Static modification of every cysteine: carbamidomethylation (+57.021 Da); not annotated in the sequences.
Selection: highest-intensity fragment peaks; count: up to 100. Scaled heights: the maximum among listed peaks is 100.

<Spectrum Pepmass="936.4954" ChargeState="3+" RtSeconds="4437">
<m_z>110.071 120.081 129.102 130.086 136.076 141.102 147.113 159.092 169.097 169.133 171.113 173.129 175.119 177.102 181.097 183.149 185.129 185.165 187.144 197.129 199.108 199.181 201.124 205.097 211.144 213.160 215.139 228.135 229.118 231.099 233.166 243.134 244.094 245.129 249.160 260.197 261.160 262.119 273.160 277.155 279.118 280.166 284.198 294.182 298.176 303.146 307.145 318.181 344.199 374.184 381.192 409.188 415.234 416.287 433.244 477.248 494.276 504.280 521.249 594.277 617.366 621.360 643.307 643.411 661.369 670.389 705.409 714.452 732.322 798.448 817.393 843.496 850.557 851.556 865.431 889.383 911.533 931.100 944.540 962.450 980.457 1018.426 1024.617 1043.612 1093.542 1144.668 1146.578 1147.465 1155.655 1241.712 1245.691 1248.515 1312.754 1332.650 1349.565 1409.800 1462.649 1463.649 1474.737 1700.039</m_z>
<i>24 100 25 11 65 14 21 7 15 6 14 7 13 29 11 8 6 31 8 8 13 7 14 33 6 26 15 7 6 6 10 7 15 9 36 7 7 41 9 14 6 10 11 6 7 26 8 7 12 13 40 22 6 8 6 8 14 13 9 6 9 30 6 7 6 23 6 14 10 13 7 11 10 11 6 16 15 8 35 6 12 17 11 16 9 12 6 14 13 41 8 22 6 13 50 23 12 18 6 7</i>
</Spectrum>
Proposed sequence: YLSTELSDALFGTPAPTVTEANLGVIK, tentative; YISTELSDALFGTPAPTVTEANLGVIK, tentative
Measured neutral mass: 2806.464 Da
Peak identities, taking the likeliest candidate:
- 120.081: immonium F
- 129.102: y1-H2O
- 130.086: y1-NH3
- 136.076: immonium Y
- 147.113: y1
- 249.160: a2
- 260.197: y2
- 277.155: b2
- 280.166: int. PTV-H2O
- 298.176: int. PTV
- 318.181: int. LFG
- 416.287: y4
- 594.277: b5
- 621.360: y12 2+
- 643.411: y6
- 705.409: y14 2+
- 714.452: y7
- 843.496: y8
- 944.540: y9
- 962.450: b9-H2O
- 980.457: b9
- 1043.612: y10
- 1093.542: b10
- 1144.668: y11
- 1241.712: y12
- 1312.754: y13
- 1409.800: y14

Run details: The protease here was trypsin. Instrument: Orbitrap Exploris 480, HCD.